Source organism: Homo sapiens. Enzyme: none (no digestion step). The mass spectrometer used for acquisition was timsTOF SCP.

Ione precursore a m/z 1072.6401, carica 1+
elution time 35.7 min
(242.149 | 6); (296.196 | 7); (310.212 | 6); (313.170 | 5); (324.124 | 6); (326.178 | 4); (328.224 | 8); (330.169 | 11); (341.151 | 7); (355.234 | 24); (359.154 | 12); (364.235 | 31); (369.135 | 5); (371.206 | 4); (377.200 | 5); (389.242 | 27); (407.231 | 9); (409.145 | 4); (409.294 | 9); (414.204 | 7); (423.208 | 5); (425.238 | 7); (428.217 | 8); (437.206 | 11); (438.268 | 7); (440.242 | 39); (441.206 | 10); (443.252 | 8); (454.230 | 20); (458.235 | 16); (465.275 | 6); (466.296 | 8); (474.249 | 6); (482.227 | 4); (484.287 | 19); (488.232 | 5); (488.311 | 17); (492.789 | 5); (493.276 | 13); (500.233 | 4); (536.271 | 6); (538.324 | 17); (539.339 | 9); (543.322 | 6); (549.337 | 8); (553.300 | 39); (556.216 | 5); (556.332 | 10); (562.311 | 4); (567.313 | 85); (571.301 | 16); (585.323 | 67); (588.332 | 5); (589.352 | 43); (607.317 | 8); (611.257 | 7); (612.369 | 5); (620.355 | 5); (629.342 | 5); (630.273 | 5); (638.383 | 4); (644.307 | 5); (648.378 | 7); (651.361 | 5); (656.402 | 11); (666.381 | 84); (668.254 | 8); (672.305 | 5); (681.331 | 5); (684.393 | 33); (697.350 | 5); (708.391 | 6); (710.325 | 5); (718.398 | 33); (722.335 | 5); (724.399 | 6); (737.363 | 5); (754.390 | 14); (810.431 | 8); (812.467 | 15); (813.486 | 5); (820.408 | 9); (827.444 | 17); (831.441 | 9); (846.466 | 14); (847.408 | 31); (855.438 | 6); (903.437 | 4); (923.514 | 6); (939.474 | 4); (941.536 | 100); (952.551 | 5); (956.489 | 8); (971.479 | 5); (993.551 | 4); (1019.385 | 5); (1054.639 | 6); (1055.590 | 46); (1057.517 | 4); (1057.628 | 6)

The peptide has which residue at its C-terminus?
The residue is leucine or isoleucine (L/I).

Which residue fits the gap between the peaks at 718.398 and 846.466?
gap=128.068; residue=glutamine (Q); residue mass=128.059

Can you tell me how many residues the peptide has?
9 amino acid residues.

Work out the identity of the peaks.
242.15,internal LQ
330.17,internal ETV
341.15,internal QET-H2O
355.23,b(3)
359.15,internal QET
389.24,y(3)
484.29,b(4)
488.31,y(4)
567.31,b(5)-H2O
585.32,b(5)
589.35,y(5)
656.40,a(6)
666.38,b(6)-H2O
684.39,b(6)
718.40,y(6)
812.47,b(7)
846.47,y(7)
923.51,b(8)-H2O
941.54,b(8)
1054.64,precursor-H2O
1055.59,precursor-NH3

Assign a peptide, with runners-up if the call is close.
#1 ILQETVKEL - 99%

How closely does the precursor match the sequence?
A theoretical m/z of 1072.6249 puts the error at +14.2 ppm.

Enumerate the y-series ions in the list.
y3, y4, y5, y6 and y7.

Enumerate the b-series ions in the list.
b3, b4, b5, b6, b7 and b8.